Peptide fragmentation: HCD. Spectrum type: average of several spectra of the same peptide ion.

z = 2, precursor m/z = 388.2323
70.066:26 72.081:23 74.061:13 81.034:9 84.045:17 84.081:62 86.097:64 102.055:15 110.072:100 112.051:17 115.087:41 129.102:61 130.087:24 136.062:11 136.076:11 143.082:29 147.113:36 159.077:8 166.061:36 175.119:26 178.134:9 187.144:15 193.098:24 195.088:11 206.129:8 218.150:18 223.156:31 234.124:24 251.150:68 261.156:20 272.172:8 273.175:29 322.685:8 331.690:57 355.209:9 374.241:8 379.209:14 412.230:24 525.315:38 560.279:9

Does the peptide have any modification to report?
The answer is no.

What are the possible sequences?
1. LHIGHAK, very strong, 99%

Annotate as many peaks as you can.
84.081 imm K-NH3
86.097 imm L/I
110.072 imm H
129.102 y1-H2O
130.087 y1-NH3
147.113 y1
195.088 int. GH
218.150 y2
223.156 a2
251.150 b2
331.690 y6 2+
355.209 y3
379.209 int. IGHA
412.230 y4
525.315 y5

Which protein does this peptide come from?
Glutamine--tRNA ligase (glnS, P00962), residues 40 to 46.

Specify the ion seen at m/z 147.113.
The peak at m/z 147.113 is assigned to y1, which represents the last residue (K), charge 1+.